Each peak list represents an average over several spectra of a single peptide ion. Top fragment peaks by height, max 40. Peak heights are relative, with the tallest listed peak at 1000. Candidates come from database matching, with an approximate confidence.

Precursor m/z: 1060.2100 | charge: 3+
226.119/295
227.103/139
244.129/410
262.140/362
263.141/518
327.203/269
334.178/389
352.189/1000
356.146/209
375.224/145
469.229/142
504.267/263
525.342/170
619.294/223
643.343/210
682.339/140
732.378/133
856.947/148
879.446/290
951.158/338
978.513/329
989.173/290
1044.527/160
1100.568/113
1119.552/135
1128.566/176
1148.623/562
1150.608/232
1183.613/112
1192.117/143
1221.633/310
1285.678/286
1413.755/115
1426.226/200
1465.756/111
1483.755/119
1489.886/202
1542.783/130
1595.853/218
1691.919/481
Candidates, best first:
1. LVN[Deamidated]PEELKQDAIDAVEQHGIVFIDEIDK	strong
PTMs: deamidation on N3 | Monoisotopic mass: 3177.6081 Da | Matched intensity: 51% | Species: Escherichia coli
Interpreted peaks: 227.103 [int PE], 244.129 [y2-H2O], 262.140 [y2], 356.146 [int PEE], 375.224 [y3], 469.229 [int PEEL], 504.267 [y4], 619.294 [y5], 643.343 [y11++], 732.378 [y6], 856.947 [y15++], 879.446 [y7], 951.158 [y25+++], 978.513 [y8], 1044.527 [b19++], 1119.552 [y20-NH3++], 1148.623 [y10], 1183.613 [y21-NH3++], 1192.117 [y21++], 1285.678 [y11], 1413.755 [y12], 1426.226 [y25++], 1542.783 [y13]

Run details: Source species: Escherichia coli. For these spectra the fragmentation method was HCD.